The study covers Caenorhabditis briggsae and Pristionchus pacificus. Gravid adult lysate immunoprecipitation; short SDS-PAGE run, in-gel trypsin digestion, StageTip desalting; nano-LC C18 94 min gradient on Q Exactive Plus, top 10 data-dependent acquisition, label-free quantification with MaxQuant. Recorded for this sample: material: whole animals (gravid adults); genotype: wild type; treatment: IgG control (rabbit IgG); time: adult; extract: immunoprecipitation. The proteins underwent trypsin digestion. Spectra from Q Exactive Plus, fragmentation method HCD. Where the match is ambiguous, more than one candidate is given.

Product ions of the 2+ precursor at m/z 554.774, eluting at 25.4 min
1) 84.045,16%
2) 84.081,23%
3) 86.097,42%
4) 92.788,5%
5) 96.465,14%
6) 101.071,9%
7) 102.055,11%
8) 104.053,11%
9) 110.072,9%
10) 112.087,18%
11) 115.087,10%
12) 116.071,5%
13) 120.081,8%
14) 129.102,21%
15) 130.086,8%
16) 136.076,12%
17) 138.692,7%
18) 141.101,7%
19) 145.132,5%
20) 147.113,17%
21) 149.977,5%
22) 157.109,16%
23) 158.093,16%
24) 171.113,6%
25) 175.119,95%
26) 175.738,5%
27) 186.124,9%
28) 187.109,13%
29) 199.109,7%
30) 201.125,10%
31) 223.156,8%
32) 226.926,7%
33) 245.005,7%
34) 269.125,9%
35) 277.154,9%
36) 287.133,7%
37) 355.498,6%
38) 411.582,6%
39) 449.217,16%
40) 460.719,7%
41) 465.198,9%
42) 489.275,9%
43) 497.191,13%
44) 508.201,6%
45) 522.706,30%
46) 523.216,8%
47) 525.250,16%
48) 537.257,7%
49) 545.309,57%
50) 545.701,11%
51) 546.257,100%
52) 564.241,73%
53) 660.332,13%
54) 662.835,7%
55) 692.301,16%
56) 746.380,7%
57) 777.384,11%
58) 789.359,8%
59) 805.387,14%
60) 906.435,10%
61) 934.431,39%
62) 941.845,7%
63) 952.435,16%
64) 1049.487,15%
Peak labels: 175.119 is y1+, 545.309 is y4+, 660.332 is y5+, 952.435 is y7+, 449.217 is b3+, 564.241 is b4+, 692.301 is b5+, 805.387 is b6+, 934.431 is b7+, 157.109 is y1-H2O+, 158.093 is y1-NH3+, 287.133 is y2-NH3+, 906.435 is a7+, 546.257 is prec-NH3++, 84.045 is immonium E-H2O, 86.097 is immonium L/I, 101.071 is immonium Q, 102.055 is immonium E, 112.087 is immonium R-NH3, 136.076 is immonium Y
Candidate sequences: {"RYEDQIER": "99%"}
Bond coverage: 6 of 7 | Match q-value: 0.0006 | Species: Pristionchus pacificus | Observed mass: 1107.533 Da